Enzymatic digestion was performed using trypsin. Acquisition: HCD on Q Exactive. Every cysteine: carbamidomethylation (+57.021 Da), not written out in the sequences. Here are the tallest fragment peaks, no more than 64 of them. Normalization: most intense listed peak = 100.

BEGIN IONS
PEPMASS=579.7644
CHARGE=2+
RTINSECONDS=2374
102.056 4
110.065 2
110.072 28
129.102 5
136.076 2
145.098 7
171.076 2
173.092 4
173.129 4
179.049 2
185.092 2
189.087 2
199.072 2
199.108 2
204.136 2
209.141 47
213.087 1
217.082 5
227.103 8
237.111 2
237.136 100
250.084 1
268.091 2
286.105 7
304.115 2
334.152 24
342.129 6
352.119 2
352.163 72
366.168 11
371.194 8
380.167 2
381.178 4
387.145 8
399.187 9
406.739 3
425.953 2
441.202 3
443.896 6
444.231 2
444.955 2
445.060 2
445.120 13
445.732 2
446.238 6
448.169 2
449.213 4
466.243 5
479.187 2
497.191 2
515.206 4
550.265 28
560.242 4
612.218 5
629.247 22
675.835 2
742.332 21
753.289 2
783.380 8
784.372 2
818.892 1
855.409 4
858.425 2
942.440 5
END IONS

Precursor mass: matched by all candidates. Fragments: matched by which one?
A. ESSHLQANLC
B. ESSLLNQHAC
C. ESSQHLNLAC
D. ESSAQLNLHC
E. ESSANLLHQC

Option B.

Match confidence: firm
What each peak is:
m/z 102.056: a1
m/z 110.072: imm H
m/z 179.049: y1
m/z 189.087: a2
m/z 199.072: b2-18
m/z 217.082: b2
m/z 250.084: y2
m/z 286.105: b3-18
m/z 304.115: b3
m/z 380.167: int NQH
m/z 387.145: y3
m/z 399.187: b4-18
m/z 497.191: y4-18
m/z 515.206: y4
m/z 612.218: y5-17
m/z 629.247: y5
m/z 742.332: y6
m/z 855.409: y7
m/z 942.440: y8